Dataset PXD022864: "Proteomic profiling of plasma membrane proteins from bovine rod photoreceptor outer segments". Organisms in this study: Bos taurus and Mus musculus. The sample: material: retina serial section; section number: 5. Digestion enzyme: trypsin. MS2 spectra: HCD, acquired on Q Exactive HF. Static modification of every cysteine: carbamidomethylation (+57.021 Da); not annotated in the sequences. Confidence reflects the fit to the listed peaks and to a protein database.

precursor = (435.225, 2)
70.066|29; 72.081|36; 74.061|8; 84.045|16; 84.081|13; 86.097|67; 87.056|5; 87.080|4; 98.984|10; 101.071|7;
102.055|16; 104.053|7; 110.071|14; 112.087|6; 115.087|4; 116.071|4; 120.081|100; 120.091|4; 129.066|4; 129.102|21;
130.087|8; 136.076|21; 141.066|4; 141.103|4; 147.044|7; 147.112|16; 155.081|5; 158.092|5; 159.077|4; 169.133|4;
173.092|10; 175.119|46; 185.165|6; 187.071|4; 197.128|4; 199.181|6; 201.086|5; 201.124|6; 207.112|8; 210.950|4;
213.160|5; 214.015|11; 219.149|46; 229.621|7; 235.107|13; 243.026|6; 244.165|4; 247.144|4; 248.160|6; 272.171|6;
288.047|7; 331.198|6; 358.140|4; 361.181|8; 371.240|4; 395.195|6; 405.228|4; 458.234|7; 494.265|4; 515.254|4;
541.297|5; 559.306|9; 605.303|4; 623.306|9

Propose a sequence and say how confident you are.
FVEVM[+15.9949]TK, probability 98%

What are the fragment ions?
72.081 is immonium V, 74.061 is immonium T, 84.045 is immonium E-H2O, 84.081 is immonium K-NH3, 102.055 is immonium E, 104.053 is immonium M, 120.081 is immonium F, 129.102 is y1-H2O, 130.087 is y1-NH3, 147.112 is y1, 219.149 is a2, 247.144 is b2, 248.160 is y2, 331.198 is y3-CH4SO, 395.195 is y3, 494.265 is y4, 559.306 is y5-CH4SO, 623.306 is y5

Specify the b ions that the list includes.
b2.

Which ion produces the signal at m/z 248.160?
m/z 248.160 = y2; the last 2 residues (TK), charge 1+.

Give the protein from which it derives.
Syntaxin-3 (Stx3, Q64704, Mus musculus), residues 127 to 133; the same sequence is also encoded elsewhere (other genes: 1).

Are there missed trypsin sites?
It has none.